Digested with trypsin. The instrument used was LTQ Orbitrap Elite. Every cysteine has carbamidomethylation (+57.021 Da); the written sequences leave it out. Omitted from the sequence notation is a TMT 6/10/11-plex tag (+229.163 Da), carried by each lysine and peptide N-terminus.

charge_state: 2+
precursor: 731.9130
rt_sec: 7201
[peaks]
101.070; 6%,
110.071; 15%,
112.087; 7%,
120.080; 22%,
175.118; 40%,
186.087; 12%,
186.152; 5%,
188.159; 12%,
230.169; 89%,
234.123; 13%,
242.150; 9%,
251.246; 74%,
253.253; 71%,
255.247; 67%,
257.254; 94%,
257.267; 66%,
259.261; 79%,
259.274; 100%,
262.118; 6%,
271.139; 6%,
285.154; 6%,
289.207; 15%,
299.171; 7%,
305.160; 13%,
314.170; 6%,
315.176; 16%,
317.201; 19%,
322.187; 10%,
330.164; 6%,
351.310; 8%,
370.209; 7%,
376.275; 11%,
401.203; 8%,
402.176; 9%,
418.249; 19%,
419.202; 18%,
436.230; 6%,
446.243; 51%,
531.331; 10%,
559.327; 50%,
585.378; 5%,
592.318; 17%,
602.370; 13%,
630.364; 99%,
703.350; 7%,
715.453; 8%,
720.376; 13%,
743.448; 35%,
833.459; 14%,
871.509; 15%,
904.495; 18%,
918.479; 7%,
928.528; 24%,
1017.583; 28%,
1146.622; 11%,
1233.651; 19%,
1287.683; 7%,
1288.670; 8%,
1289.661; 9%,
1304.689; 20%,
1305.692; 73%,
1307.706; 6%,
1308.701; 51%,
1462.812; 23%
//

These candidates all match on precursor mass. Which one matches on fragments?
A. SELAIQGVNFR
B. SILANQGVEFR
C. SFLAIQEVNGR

Result: A, SELAIQGVNFR. Matched b and y ion counts: 16 for A, 4 for B and 3 for C.

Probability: 99%
Fragment assignments:
101.070  imm Q
112.087  imm R-NH3
120.080  imm F
175.118  y1
230.169  intact tag
271.139  internal-GVN
285.154  internal-QGV
289.207  a1
299.171  internal-IQG
305.160  y2-NH3
314.170  internal-ELA
317.201  b1
322.187  y2
370.209  internal-AIQG
418.249  a2
419.202  y3-NH3
436.230  y3
446.243  b2
531.331  a3
559.327  b3
592.318  y5
602.370  a4
630.364  b4
703.350  y6-NH3
715.453  a5
720.376  y6
743.448  b5
833.459  y7
871.509  b6
904.495  y8
928.528  b7
1017.583  y9
1146.622  y10
1462.812  p